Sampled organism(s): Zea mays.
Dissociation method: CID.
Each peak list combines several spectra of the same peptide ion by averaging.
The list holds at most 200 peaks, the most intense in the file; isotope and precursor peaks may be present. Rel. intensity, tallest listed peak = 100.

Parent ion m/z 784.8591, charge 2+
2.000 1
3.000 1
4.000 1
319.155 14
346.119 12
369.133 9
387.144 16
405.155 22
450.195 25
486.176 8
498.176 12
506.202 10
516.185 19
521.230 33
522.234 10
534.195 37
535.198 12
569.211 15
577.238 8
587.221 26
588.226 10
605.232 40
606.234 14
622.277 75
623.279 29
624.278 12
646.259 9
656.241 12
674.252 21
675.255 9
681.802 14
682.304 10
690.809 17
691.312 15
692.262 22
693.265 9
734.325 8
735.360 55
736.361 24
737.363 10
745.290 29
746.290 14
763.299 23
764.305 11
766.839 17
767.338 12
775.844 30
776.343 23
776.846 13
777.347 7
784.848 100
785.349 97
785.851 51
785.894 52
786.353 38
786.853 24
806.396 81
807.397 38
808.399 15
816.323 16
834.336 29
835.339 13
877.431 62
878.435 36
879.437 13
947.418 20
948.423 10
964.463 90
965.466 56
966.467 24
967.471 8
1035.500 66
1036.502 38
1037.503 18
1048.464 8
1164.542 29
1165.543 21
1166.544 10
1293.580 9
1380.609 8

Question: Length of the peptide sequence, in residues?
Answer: The peptide is 16 residues long.

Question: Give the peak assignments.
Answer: 319.16 [y3]; 346.12 [internal SEE]; 387.14 [b4-H2O]; 405.16 [b4]; 450.20 [y4]; 506.20 [a5]; 516.19 [b5-H2O]; 521.23 [y5]; 522.23 [y5 13C]; 534.20 [b5]; 535.20 [b5 13C]; 577.24 [a6]; 587.22 [b6-H2O]; 588.23 [b6-H2O 13C]; 605.23 [b6]; 606.23 [b6 13C]; 622.28 [y6]; 623.28 [y6 13C]; 624.28 [y6 13C2]; 674.25 [b7-H2O]; 675.26 [b7-H2O 13C]; 681.80 [y14-H2O²⁺]; 682.30 [y14-H2O²⁺ 13C]; 690.81 [y14²⁺]; 691.31 [y14²⁺ 13C]; 692.26 [b7]; 693.27 [b7 13C]; 734.33 [y15²⁺]; 735.36 [y7]; 736.36 [y7 13C]; 737.36 [y7 13C2]; 745.29 [b8-H2O]; 746.29 [b8-H2O 13C]; 763.30 [b8]; 764.31 [b8 13C]; 775.84 [p-H2O²⁺]; 776.34 [p-H2O²⁺ 13C]; 776.85 [p-H2O²⁺ 13C2]; 777.35 [p-H2O²⁺ 13C3]; 784.85 [p²⁺]; 785.35 [p²⁺ 13C]; 785.85 [p²⁺ 13C2]; 786.35 [p²⁺ 13C3]; 806.40 [y8]; 807.40 [y8 13C]; 808.40 [y8 13C2]; 816.32 [b9-H2O]; 834.34 [b9]; 835.34 [b9 13C]; 877.43 [y9]; 878.44 [y9 13C]; 879.44 [y9 13C2]; 947.42 [b10]; 948.42 [b10 13C]; 964.46 [y10]; 965.47 [y10 13C]; 966.47 [y10 13C2]; 967.47 [y10 13C3]; 1035.50 [y11]; 1036.50 [y11 13C]; 1037.50 [y11 13C2]; 1048.46 [b11]; 1164.54 [y12]; 1165.54 [y12 13C]; 1166.54 [y12 13C2]; 1293.58 [y13]; 1380.61 [y14]

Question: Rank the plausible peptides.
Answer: {"TSSEEASAAITAMDGK": "near certain"}

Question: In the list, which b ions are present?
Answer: b4, b5, b6, b7, b8, b9, b10 and b11.

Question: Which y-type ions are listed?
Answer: y3, y4, y5, y6, y7, y8, y9, y10, y11, y12, y13, y14 and y15.

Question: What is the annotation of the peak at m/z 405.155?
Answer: The peak at m/z 405.155 is assigned to b4, which represents the first 4 residues (TSSE), charge 1+.